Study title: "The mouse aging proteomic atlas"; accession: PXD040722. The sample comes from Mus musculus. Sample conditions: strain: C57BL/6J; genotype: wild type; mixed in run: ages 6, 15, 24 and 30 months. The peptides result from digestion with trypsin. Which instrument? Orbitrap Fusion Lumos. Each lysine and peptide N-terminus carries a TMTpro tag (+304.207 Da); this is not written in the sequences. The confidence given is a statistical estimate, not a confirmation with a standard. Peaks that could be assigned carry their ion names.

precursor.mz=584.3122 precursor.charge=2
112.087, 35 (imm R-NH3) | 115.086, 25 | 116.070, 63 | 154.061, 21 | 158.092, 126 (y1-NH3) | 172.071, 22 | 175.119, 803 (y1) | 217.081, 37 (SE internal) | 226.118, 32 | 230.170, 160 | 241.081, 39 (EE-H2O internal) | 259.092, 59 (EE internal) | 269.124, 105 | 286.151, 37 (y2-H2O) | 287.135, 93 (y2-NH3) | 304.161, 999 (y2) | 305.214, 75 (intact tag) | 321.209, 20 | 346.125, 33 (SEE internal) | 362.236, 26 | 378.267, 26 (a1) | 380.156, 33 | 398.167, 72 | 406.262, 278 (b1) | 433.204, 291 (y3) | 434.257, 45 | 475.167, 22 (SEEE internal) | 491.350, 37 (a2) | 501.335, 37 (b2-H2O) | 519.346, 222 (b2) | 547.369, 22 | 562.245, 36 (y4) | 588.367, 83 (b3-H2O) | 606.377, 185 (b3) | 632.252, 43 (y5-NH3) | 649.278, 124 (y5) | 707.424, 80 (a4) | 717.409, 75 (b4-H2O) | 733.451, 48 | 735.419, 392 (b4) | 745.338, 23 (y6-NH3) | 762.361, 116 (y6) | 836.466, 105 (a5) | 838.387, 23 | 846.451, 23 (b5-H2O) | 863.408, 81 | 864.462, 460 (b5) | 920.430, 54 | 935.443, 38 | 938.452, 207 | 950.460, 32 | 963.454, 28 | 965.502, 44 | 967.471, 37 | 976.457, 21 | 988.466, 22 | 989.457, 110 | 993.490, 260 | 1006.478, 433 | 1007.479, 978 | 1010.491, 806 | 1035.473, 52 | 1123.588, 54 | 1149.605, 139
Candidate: TISEEER
Certainty: 50%
Close rivals: TLSEEER 50%
I/L variants: identical fragment masses.
Measured neutral mass: 1166.610 Da